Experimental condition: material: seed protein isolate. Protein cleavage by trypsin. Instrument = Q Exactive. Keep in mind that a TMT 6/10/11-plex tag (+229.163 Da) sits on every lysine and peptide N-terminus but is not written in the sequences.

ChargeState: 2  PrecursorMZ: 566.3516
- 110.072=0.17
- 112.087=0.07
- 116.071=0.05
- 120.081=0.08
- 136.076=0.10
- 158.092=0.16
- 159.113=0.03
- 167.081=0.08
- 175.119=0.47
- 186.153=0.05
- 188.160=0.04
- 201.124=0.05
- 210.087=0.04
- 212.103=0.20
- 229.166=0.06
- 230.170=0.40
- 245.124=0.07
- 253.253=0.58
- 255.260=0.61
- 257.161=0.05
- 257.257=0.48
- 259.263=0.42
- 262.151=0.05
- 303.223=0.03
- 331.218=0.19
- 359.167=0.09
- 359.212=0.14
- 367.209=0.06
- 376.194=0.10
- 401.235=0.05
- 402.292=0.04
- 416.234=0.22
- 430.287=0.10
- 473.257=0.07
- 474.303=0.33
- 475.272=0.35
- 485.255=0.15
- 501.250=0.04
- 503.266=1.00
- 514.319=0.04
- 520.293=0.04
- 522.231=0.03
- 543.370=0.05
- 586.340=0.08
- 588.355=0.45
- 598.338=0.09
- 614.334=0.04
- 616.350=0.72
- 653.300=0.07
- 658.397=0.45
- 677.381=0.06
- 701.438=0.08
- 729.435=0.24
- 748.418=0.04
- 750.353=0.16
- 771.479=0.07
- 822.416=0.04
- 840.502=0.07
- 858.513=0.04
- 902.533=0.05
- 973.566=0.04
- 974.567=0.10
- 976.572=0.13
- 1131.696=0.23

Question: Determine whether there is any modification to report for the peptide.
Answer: No modifications to list.

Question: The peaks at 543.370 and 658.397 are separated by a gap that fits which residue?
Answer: The spacing comes out at 115.027. That corresponds to aspartate (D), residue mass 115.027.

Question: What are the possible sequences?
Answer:
* TVLDLSVR - confident

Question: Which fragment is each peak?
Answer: R-NH3 immonium = 112.087, y1-NH3 = 158.092, y1 = 175.119, intact tag = 230.170, y2-NH3 = 257.161, a1 = 303.223, b1 = 331.218, a2 = 402.292, b2 = 430.287, y4 = 474.303, b3 = 543.370, b4 = 658.397, b5 = 771.479, b6-H2O = 840.502, b6 = 858.513, precursor = 1131.696

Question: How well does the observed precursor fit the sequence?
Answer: Computed m/z 566.3504, giving +2.1 ppm error.